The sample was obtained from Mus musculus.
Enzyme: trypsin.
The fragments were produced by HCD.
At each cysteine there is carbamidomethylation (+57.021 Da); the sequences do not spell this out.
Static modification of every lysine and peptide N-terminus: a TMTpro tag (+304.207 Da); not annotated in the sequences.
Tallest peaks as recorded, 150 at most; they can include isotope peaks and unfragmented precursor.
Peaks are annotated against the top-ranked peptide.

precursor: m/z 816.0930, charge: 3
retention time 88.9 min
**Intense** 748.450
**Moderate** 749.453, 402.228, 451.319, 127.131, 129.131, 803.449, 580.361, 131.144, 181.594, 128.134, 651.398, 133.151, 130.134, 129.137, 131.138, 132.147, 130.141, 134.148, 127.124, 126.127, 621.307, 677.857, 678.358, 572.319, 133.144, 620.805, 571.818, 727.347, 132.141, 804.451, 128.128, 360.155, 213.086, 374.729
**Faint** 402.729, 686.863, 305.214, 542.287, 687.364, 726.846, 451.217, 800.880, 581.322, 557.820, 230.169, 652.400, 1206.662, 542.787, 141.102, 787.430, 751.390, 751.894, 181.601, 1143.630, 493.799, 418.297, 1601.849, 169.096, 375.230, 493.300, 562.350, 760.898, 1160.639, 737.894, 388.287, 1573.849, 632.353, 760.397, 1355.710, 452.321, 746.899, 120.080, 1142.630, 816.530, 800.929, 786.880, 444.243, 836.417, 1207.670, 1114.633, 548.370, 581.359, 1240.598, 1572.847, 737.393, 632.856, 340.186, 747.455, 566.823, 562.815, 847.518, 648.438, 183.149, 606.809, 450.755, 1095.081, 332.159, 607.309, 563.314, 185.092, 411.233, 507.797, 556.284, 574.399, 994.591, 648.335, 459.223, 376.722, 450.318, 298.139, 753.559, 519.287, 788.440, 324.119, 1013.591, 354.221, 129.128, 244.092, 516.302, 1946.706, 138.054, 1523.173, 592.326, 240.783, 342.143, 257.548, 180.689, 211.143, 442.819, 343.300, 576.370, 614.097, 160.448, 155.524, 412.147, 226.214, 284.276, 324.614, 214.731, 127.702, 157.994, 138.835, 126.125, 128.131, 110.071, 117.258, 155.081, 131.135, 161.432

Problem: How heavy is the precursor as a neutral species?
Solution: The neutral mass is 2445.257 Da, from (m/z − 1.00728) × 3.

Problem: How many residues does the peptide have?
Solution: Its length is 15 residues.

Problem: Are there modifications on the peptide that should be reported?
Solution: Yes, this peptide has phosphorylation on S4.

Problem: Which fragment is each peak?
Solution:
immonium F	120.080
reporter ion	126.125
reporter ion	126.127
reporter ion	127.124
reporter ion	127.131
reporter ion	128.128
reporter ion	128.131
reporter ion	128.134
reporter ion	129.128
reporter ion	129.131
reporter ion	129.137
reporter ion	130.134
reporter ion	130.141
reporter ion	131.135
reporter ion	131.138
reporter ion	131.144
reporter ion	132.141
reporter ion	132.147
reporter ion	133.144
reporter ion	133.151
reporter ion	134.148
internal PA-CO	141.102
internal PA	169.096
internal PL-CO	183.149
internal PD-CO	185.092
internal PL	211.143
internal PD	213.086
internal PAE	298.139
cleaved tag	305.214
internal PLE	340.186
internal PDF	360.155
y4^2	374.729
y4^2 isotope	375.230
b4-H3PO4^2	402.228
b4-H3PO4^2 isotope	402.729
b1	418.297
b5-H3PO4^2	450.755
b4^2	451.217
y1	451.319
y1 isotope	452.321
internal PDFV	459.223
b6^2	556.284
y2-H2O	562.350
b7-H3PO4^2	571.818
b7-H3PO4^2 isotope	572.319
b2	574.399
y2	580.361
y2 isotope	581.359
b7^2	620.805
b7^2 isotope	621.307
y3	651.398
y3 isotope	652.400
b9-H3PO4^2	677.857
b9-H3PO4^2 isotope	678.358
b9^2	726.846
y4	748.450
y4 isotope	749.453
b10-H3PO4^2	751.390
b10-H3PO4^2 isotope	751.894
b11-H3PO4^2	800.929
b4-H3PO4	803.449
b4-H3PO4 isotope	804.451
y5	847.518
y6	994.591
b6-H3PO4	1013.591
b7-H3PO4	1142.630
b7-H3PO4 isotope	1143.630
y8	1206.662
y8 isotope	1207.670
b7	1240.598

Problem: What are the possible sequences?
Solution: LRCS[Phospho]PLEPDFVPAEK (confident)

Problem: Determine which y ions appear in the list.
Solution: y1, y2, y3, y4, y5, y6 and y8.